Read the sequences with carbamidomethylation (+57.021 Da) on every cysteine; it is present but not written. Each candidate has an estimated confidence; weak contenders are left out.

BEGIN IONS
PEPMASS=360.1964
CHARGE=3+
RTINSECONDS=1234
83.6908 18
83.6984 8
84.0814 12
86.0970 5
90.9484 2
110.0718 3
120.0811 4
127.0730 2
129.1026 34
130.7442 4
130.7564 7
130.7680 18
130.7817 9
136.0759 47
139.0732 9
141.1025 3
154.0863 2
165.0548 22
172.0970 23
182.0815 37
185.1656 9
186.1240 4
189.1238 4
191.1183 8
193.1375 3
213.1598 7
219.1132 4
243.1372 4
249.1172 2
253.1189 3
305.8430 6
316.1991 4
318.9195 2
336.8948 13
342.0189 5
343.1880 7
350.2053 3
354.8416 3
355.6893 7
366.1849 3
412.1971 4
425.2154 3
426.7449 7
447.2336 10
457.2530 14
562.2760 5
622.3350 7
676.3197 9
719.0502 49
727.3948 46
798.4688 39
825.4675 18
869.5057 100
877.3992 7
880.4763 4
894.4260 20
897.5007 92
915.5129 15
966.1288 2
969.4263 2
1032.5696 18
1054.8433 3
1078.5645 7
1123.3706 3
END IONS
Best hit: GKRDNRVAY 99%
PTMs: none
Elemental formula: C45H75N17O14
Calculated monoisotopic mass: 1077.5679 Da
Intensity explained: 45%
Cleavages seen: 5 of 8
Order not fixed by the main ion series: G1-K2, R3-D4, N5-R6
Ion assignments: a8 (869.5057) | b8 (897.5007) | immonium Y (136.0759) | b6 (727.3948) | y1 (182.0815) | b4 (457.2530) | immonium K-17 (84.0814) | y7(2+) (447.2336) | b6-17(2+) (355.6893) | y5 (622.3350) | b2 (186.1240) | b8-17 (880.4763) | y2 (253.1189)
Apparently also in the isolation window: GKAFNHRSY (3+), giving y3 (425.2154) | y4 (562.2760) | y5 (676.3197) | y7 (894.4260)

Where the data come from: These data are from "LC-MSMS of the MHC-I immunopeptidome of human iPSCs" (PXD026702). Derived from Homo sapiens. The study profiles MHC class I-presented peptides of human induced pluripotent stem cells to find pluripotency-associated peptides that could serve as shared tumor-specific antigens. Three iPSC lines were analysed either untreated or after interferon gamma treatment to raise MHC-I levels, each in two technical injections. Experimental condition: strain: Fibro-iPSC; material: cells; treatment: interferon gamma; dose: 40 ng/mL; time: 72 hours; extract: MHC class I immunoprecipitation (W6/32). The peptides were not produced by a protease digestion step. Instrument: Q Exactive HF.